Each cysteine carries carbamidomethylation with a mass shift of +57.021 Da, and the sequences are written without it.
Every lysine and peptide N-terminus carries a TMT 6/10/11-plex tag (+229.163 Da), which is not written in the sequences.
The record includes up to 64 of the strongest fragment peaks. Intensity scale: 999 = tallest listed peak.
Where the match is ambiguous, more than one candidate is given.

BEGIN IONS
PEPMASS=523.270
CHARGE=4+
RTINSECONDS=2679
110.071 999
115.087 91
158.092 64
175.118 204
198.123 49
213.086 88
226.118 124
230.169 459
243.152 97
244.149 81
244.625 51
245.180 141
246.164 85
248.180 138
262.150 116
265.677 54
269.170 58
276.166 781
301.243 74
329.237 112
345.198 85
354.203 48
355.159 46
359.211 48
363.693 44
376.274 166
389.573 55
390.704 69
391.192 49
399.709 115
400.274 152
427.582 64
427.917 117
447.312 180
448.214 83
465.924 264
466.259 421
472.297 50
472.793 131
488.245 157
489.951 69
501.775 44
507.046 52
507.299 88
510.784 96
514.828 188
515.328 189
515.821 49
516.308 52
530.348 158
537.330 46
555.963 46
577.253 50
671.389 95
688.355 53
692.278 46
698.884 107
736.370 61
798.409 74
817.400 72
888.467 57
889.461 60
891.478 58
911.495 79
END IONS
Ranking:
  VAHTCLHPQESLPDTR - 0.99
PTMs: only the fixed ones | Intensity explained: 50% | Residues the ladder does not order: T4-C5, H7-Q9, S11-L12
Peak annotations:
- 175.118: y1
- 276.166: y2
- 391.192: y3
- 488.245: y4
- 244.625: y4(2+)
- 688.355: y6
- 817.400: y7
- 329.237: b1
- 400.274: b2
- 537.330: b3
- 269.170: b3(2+)
- 798.409: b5
- 399.709: b5(2+)
- 911.495: b6
- 158.092: y1-17
- 390.704: b5-18(2+)
- 736.370: b11-18(2+)
- 301.243: a1
- 198.123: internal-PQ-28
- 213.086: internal-PD
- 226.118: internal-PQ
- 355.159: internal-PQE
- 110.071: immonium H
- 230.169: whole tag

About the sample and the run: The analysed material came from Mus musculus. Experimental condition: material: CD4+ T cell blasts; extract: streptavidin affinity purification; mixed: p110δ-AviTag vs control pull-down, unstimulated vs TCR-stimulated. The digesting enzyme was trypsin. Instrument: Q Exactive Plus, HCD.